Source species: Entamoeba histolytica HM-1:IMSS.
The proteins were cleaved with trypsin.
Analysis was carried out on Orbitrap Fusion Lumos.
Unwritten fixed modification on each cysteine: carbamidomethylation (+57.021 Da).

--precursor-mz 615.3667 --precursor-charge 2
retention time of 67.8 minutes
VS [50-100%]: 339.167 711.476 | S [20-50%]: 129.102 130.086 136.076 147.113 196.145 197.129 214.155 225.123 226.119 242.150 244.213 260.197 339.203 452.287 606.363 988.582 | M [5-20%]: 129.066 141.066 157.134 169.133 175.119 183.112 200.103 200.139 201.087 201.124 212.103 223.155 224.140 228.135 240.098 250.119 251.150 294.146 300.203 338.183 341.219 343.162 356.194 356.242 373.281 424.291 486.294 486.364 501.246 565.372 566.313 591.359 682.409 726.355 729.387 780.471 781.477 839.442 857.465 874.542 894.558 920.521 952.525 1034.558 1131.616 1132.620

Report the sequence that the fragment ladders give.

The neutral mass of the precursor (m/z 615.3667, 2+) is 1228.719 Da.

y ladder, starting at 19.018 for water plus a proton, read from the C-terminus:
y1 147.113: +128.095 = K
y2 260.197: +113.084 = L/I
y3 373.281: +113.084 = L/I
y4 486.364: +113.083 = L/I
y6 711.476: +225.112 = a gap that fits P + Q (order open)
y7 874.542: +163.066 = Y
y8 988.582: +114.040 = N
Delta (MH+ - last y): 241.14 = a gap that fits L/I + Q (order open)

Take a proton (1.007) as the start and read the b series from the N-terminus:
b2 242.150: +241.143 = a gap that fits L/I + Q (order open)
b3 356.194: +114.044 = N

These steps get as far as [gap 241.143]NY[gap 225.112]LLLK, leaving the gaps open. L stands for leucine or isoleucine, which have the same mass.

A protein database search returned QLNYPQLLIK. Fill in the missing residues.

- QL: calculated 241.143, observed 241.143
- PQ: calculated 225.111, observed 225.112
The peptide's calculated mass is 1228.718 Da.

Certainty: confident, 99%
Interpreted peaks: 129.10 [y1-H2O], 130.09 [y1-NH3], 136.08 [immonium Y], 147.11 [y1], 200.14 [int(LN-CO)], 214.16 [a2], 224.14 [b2-H2O], 225.12 [b2-NH3], 226.12 [int(PQ)], 228.14 [int(LN)], 242.15 [b2], 260.20 [y2], 338.18 [b3-H2O], 339.17 [b3-NH3], 339.20 [int(PQL)], 356.19 [b3], 356.24 [y6²⁺], 373.28 [y3], 452.29 [int(PQLL)], 486.36 [y4], 501.25 [b4-H2O], 565.37 [int(PQLLI)], 606.36 [prec-H2O²⁺], 711.48 [y6], 726.36 [b6-H2O], 839.44 [b7-H2O], 874.54 [y7], 952.53 [b8-H2O], 988.58 [y8]